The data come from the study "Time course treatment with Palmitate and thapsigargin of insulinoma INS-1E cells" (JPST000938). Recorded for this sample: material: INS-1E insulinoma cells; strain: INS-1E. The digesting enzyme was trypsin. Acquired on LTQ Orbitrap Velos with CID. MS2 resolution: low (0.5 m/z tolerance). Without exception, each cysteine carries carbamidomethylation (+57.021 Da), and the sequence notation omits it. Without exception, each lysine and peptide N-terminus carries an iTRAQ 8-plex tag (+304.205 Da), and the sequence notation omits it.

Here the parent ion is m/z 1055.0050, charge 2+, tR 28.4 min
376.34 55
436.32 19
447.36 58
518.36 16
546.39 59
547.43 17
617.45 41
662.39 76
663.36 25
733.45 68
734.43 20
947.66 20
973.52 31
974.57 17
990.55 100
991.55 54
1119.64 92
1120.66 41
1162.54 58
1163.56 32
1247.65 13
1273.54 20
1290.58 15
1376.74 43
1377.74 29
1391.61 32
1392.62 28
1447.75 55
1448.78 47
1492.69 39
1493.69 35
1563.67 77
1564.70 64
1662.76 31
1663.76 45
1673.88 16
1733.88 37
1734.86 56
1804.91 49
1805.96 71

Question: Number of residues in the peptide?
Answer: Residue count: 17.

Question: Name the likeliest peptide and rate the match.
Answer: AAVATTQGDQEAPETCR
How sure: probable, 90%

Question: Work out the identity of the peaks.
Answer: b1 at 376.34 | y3 at 436.32 | b2 at 447.36 | a3 at 518.36 | b3 at 546.39 | b3+i at 547.43 | b4 at 617.45 | y5 at 662.39 | y5+i at 663.36 | y6 at 733.45 | y6+i at 734.43 | b7 at 947.66 | y8 at 990.55 | y8+i at 991.55 | b9 at 1119.64 | b9+i at 1120.66 | y10 at 1162.54 | y10+i at 1163.56 | b10 at 1247.65 | y11-NH3 at 1273.54 | y11 at 1290.58 | b11 at 1376.74 | b11+i at 1377.74 | y12 at 1391.61 | y12+i at 1392.62 | b12 at 1447.75 | b12+i at 1448.78 | y13 at 1492.69 | y13+i at 1493.69 | y14 at 1563.67 | y14+i at 1564.70 | y15 at 1662.76 | b14 at 1673.88 | y16 at 1733.88

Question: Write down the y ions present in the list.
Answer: y3, y5, y6, y8, y10, y11, y12, y13, y14, y15 and y16.

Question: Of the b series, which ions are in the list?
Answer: b1, b2, b3, b4, b7, b9, b10, b11, b12 and b14.